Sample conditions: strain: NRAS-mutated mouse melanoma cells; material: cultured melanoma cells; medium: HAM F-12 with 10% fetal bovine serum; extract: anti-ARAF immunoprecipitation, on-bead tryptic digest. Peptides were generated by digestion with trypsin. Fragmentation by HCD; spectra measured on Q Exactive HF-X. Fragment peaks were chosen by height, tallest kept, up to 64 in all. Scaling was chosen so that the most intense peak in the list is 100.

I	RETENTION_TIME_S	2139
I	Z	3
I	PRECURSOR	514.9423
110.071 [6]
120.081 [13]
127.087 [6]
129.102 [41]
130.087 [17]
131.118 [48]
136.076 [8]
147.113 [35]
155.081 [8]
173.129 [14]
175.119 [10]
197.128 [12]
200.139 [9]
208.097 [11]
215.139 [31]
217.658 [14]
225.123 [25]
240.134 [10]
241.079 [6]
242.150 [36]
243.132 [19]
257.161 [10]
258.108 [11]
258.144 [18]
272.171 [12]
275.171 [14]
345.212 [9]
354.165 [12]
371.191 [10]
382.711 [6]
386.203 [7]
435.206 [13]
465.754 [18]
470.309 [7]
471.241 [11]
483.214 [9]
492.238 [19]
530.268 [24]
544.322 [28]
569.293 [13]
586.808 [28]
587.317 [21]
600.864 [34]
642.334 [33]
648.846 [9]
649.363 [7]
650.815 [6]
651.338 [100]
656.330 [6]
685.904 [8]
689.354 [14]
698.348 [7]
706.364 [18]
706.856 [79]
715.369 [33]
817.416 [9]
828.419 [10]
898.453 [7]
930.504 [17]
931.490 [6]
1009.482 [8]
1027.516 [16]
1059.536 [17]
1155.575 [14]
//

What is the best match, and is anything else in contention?
LQELELQREEQK [very strong]

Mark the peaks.
y_1-H2O+: 129.102
y_1-NH3+: 130.087
y_1+: 147.113
internal-EL-CO: 215.139
b_2-NH3+: 225.123
b_2+: 242.150
internal-EL: 243.132
y_2-H2O+: 257.161
internal-QE: 258.108
y_2-NH3+: 258.144
y_2+: 275.171
b_3-NH3+: 354.165
b_3+: 371.191
y_3-H2O+: 386.203
y_7++: 465.754
y_8++: 530.268
y_9++: 586.808
y_10-H2O++: 642.334
y_10++: 651.338
y_5+: 689.354
y_11-H2O++: 706.364
y_11-NH3++: 706.856
y_11++: 715.369
y_6+: 817.416
y_7+: 930.504
y_8+: 1059.536

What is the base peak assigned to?
The ion at m/z 651.338 is y_10++, corresponding to the last 10 residues (ELELQREEQK), charge 2+.

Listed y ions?
y1, y2, y5, y6, y7, y8, y9, y10 and y11.

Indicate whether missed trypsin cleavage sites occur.
1 (after R8).